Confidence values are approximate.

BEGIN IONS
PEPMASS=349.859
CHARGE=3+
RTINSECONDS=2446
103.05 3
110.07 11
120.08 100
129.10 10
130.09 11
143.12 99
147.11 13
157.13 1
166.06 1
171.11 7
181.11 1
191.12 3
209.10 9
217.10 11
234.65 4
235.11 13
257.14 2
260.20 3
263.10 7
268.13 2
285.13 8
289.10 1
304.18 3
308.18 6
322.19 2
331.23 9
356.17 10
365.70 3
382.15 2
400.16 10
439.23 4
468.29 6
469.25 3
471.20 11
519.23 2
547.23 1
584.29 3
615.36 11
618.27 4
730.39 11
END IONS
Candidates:
1. GIFDFHALK: very strong, 99%
Matched intensity: 91%
Precursor neutral mass: 1046.555 Da
Assignments:
- 110.07: imm. H
- 120.08: imm. F
- 129.10: y(1)-H2O
- 130.09: y(1)-NH3
- 143.12: a(2)
- 147.11: y(1)
- 171.11: b(2)
- 181.11: internal-HA-CO
- 209.10: internal-HA
- 234.65: y(4)^2
- 235.11: internal-FD-CO
- 257.14: internal-FH-CO
- 260.20: y(2)
- 263.10: internal-FD
- 285.13: internal-FH
- 308.18: y(5)^2
- 322.19: internal-HAL
- 331.23: y(3)
- 356.17: internal-FHA
- 365.70: y(6)^2
- 400.16: internal-DFH
- 439.23: y(7)^2
- 468.29: y(4)
- 469.25: internal-FHAL
- 471.20: internal-DFHA
- 547.23: internal-FDFH
- 615.36: y(5)
- 730.39: y(6)

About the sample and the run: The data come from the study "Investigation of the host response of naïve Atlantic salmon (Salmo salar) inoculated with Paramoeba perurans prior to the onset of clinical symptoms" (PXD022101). Sampled organism(s): Salmo salar. Conditions of this sample: material: blood serum. Protein cleavage by trypsin. Which instrument and fragmentation? Q Exactive and HCD.